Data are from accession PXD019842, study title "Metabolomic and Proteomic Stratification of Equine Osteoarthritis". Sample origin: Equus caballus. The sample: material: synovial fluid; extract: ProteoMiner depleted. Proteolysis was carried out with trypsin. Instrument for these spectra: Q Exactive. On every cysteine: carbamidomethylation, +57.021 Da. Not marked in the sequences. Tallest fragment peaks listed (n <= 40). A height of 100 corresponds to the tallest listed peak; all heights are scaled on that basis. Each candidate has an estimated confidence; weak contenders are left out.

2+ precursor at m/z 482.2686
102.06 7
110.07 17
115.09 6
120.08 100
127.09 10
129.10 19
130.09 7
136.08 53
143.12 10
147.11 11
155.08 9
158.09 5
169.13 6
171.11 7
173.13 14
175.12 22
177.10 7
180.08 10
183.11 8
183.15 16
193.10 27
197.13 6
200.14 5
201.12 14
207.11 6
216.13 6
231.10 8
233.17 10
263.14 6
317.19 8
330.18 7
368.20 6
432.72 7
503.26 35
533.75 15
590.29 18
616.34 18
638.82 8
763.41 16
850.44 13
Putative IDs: {"LSFLGEAAR": "99%"}
Mods: none; Chemical formula: C43H70N12O13; Theoretical neutral mass: 962.5185 Da; Share of listed intensity explained: 49%; Backbone bonds with an ion: 6 of 8; Precursor neutral mass: 962.523 Da; Specificity: one end was not made by the enzyme; Residues whose order the peaks leave open: G5-E6
Peak labels: {"102.06": "immonium E", "120.08": "immonium F", "143.12": "int LG-CO", "158.09": "y(1)-NH3", "171.11": "int LG", "173.13": "a(2)", "175.12": "y(1)", "183.11": "b(2)-H2O", "201.12": "b(2)", "317.19": "y(3)", "330.18": "b(3)-H2O", "503.26": "y(5)", "616.34": "y(6)", "763.41": "y(7)", "850.44": "y(8)"}